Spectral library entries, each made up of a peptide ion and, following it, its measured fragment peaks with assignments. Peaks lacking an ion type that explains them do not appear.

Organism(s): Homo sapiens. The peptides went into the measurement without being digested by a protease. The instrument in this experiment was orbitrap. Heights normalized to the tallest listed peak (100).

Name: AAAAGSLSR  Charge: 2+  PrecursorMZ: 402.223
<pre>
{519.291, 100} y5
{143.082, 90} b2
{661.363, 78} y7
{590.327, 72} y6
{115.087, 68} a2
{214.119, 40} b3
{462.268, 12} y4
{175.119, 8} y1
{732.405, 5} y8
{375.234, 5} y3
{262.151, 5} y2
{257.162, 5} a4
{86.097, 4} immonium L/I
{501.277, 3} y5-H2O
{245.126, 3} y2-NH3
{285.156, 3} b4
{286.661, 3} y6-H2O²⁺
{271.140, 2} AAAG internal
{572.311, 2} y6-H2O
{502.262, 2} y5-NH3
{643.351, 1} y7-H2O
{129.066, 1} AG internal
{295.668, 1} y6²⁺
{200.102, 1} AAG internal
{322.179, 1} y7-H2O²⁺
{331.186, 1} y7²⁺
{112.087, 1} immonium R-NH3
</pre>
Conf.: 0.99

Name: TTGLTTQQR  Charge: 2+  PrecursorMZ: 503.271
<pre>
{803.440, 100} y7
{633.334, 63} y5
{175.106, 26} a2
{532.285, 26} y4
{203.103, 22} b2
{242.114, 15} b3-H2O
{746.414, 15} y6
{86.097, 14} immonium L/I
{260.125, 8} b3
{185.093, 8} b2-H2O
{74.061, 7} a1
{431.237, 6} y3
{159.077, 5} TG internal
{143.119, 5} GL-CO internal
{303.177, 3} y2
{112.088, 3} immonium R-NH3
{786.408, 2} y7-NH3
{785.422, 2} y7-H2O
{443.745, 2} y8-H2O²⁺
{904.486, 2} y8
{393.219, 2} y7-H2O²⁺
{286.149, 2} y2-NH3
{171.113, 2} GL internal
{84.045, 2} immonium Q-NH3
{616.312, 1} y5-NH3
</pre>
Conf.: 0.99

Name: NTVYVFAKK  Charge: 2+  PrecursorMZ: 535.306
<pre>
{755.448, 100} y6
{854.517, 58} y7
{216.098, 43} b2
{188.103, 37} a2
{129.103, 33} y1-H2O
{592.384, 26} y5
{493.315, 24} y4
{297.156, 20} b3-H2O
{198.088, 18} b2-H2O
{136.076, 17} immonium Y
{173.129, 14} TV-CO internal
{275.209, 14} y2
{410.208, 12} YVF internal
{263.139, 11} VY internal
{200.140, 11} AK internal
{346.247, 10} y3
{315.167, 10} b3
{74.061, 10} immonium T
{147.113, 10} y1
{130.087, 10} y1-NH3
{87.056, 9} a1
{120.081, 9} immonium F
{84.082, 9} immonium K-NH3
{235.145, 7} VY-CO internal
{201.124, 7} TV internal
{347.210, 6} FAK internal
{183.113, 5} TV-H2O internal
{362.208, 4} VYV internal
</pre>
Conf.: 0.99